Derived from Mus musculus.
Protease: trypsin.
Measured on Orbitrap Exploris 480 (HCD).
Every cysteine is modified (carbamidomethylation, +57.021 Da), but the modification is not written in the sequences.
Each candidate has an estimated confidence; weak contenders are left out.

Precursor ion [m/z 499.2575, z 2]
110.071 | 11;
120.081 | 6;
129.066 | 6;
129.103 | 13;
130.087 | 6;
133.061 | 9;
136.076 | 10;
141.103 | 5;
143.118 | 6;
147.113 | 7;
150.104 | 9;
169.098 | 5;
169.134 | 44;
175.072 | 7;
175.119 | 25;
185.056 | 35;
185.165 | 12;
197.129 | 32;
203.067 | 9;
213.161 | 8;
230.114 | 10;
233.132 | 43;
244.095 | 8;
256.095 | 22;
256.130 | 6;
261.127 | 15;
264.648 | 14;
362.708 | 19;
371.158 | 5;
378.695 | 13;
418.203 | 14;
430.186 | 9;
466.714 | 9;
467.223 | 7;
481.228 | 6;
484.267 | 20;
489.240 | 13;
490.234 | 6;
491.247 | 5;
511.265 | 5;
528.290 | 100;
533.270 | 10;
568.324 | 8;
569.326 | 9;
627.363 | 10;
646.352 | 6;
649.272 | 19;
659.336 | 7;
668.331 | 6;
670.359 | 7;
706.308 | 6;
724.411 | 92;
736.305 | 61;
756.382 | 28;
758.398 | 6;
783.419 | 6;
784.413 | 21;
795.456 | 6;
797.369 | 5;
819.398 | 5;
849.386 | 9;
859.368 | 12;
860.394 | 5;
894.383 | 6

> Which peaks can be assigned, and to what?
175.072 -> a2, 175.119 -> y1, 185.056 -> b2-H2O, 203.067 -> b2, 256.095 -> b3-H2O, 256.130 -> y4-NH3^2, 264.648 -> y4^2, 362.708 -> y6^2, 371.158 -> b4, 511.265 -> y4-NH3, 528.290 -> y4, 627.363 -> y5, 724.411 -> y6, 795.456 -> y7

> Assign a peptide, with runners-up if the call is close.
#1 DSAPVPQQR 99%

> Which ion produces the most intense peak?
You are looking at y4 at m/z 528.290, which corresponds to the last 4 residues (PQQR), charge 1+.

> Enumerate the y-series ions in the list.
y1, y4, y5, y6 and y7.

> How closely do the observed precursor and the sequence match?
Against the calculated m/z of 499.2567, the error is +1.6 ppm.

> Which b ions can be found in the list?
b2 and b4.